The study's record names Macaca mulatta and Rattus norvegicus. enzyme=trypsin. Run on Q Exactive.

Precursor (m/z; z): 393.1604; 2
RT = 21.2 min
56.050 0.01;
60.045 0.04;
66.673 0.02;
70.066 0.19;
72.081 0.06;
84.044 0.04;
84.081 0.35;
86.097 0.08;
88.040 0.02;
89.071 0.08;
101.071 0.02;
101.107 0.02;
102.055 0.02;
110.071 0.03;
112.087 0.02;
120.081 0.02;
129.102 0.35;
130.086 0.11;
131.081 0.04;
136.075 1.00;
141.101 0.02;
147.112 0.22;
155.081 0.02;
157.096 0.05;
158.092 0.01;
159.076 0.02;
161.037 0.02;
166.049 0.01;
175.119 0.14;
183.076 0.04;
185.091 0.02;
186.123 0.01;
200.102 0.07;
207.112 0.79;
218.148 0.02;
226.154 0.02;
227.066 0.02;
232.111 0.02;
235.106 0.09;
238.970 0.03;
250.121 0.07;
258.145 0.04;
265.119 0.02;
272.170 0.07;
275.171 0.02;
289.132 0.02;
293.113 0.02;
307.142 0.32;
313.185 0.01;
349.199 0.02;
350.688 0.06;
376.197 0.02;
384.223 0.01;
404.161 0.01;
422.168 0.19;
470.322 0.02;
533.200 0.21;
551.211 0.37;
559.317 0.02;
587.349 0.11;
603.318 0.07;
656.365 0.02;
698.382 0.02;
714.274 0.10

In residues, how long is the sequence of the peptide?
The peptide is 7 residues long.

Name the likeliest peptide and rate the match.
AYEDGCK - 99%

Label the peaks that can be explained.
136.075 imm. Y, 207.112 a2, 551.211 y5, 129.102 y1-H2O, 84.081 imm. K-NH3, 307.142 y3, 147.112 y1, 533.200 y5-H2O, 422.168 y4, 130.086 y1-NH3, 714.274 y6, 235.106 b2, 250.121 y2, 84.044 imm. E-H2O, 289.132 y3-H2O, 293.113 int(YE), 265.119 int(YE-CO), 161.037 int(GC), 101.107 imm. K, 88.040 imm. D, 102.055 imm. E, 232.111 y2-H2O, 404.161 y4-H2O